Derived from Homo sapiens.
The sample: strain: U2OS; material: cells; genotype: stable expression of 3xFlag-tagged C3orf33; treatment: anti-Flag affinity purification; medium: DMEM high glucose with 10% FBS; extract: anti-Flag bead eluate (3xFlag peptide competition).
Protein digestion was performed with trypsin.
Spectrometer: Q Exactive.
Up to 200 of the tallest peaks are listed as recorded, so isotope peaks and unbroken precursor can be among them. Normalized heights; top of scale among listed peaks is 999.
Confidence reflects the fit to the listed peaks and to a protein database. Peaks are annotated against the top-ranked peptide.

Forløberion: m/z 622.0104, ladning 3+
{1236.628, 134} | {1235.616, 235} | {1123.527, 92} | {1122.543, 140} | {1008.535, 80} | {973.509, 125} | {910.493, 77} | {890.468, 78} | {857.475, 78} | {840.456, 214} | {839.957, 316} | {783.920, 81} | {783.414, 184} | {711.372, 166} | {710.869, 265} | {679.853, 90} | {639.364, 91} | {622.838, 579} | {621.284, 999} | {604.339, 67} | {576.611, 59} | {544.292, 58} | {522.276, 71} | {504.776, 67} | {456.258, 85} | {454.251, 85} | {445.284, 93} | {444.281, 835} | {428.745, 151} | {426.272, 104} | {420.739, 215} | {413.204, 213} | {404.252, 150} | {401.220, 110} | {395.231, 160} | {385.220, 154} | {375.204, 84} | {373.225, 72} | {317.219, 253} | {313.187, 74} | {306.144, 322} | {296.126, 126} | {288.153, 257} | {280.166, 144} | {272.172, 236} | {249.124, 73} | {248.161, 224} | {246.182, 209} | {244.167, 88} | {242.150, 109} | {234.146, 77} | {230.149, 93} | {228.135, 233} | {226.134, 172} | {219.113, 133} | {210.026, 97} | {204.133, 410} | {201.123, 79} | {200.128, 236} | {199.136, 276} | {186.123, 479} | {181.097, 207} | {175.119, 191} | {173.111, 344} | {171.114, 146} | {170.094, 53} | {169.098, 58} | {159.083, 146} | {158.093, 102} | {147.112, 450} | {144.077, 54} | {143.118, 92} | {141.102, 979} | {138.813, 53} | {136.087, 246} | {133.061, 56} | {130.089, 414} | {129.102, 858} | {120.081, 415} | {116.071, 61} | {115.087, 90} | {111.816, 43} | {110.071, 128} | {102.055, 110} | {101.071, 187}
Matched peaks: 147.112 y(1) +K, 246.182 y(2) +V, 444.281 y(4) +PT, 428.745 y(8) 2+, 783.414 y(14) 2+, 839.957 y(15) 2+ +L, 186.123 b(1) +(+57.02)-K, 454.251 b(7) 2+, 1008.535 b(8) +T, 504.776 b(8) 2+, 710.869 b(12) 2+, 129.102 y(1)-H2O, 426.272 y(4)-H2O, 141.102 b(2)-H2O 2+, 890.468 b(7)-NH3, 544.292 b(9)-H2O 2+, 413.204 int PTVD, 102.055 imm E, 445.284 y(4) isotope, 711.372 b(12) 2+ isotope, 783.920 y(14) 2+ isotope, 840.456 y(15) 2+ isotope
Candidate peptides:
* (+57.02)-KLERPPETPTVDPTVK 0.30
* K(+57.02)LERPPETPTVDPTVK 0.10
Localization is not certain.
Measured neutral mass: 1863.009 Da